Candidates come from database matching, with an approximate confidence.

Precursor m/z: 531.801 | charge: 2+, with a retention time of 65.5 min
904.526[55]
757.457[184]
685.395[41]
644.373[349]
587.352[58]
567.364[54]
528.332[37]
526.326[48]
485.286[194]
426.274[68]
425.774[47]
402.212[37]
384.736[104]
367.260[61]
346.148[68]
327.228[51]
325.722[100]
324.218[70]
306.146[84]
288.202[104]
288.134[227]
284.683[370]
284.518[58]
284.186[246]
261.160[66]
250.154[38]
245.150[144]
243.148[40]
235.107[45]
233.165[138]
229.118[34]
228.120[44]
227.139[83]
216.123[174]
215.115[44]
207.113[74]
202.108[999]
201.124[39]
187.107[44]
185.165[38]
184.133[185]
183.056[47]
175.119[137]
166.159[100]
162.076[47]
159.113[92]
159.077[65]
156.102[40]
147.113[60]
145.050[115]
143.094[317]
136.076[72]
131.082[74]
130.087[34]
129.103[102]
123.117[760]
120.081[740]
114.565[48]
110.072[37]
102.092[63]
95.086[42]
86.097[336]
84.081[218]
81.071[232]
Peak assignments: 175.12 (y1), 288.20 (y2), 644.37 (y5), 757.46 (y6), 904.53 (y7), 159.08 (b2), 306.15 (b3), 288.13 (b3-H2O), 131.08 (a2), 86.10 (L/I immonium), 120.08 (F immonium)
Peptide: ASFLLNELR (very strong, 99%)
Calculated monoisotopic mass: 1061.5869 Da | Matched intensity: 27% | Cleavages seen: 5 of 8 | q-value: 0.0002 | Observed mass: 1061.587 Da | Stretches of unproven order: A1-S2, L5-E7

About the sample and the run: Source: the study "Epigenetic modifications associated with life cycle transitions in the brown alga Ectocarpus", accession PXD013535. Species: Ectocarpus siliculosus. Recorded for this sample: strain: Ec32; material: histones from isolated nuclei; extract: acid-extracted histones, SDS-PAGE gel band, protease digest. Protein digestion was performed with trypsin. Instrument: Q Exactive HF-X, HCD.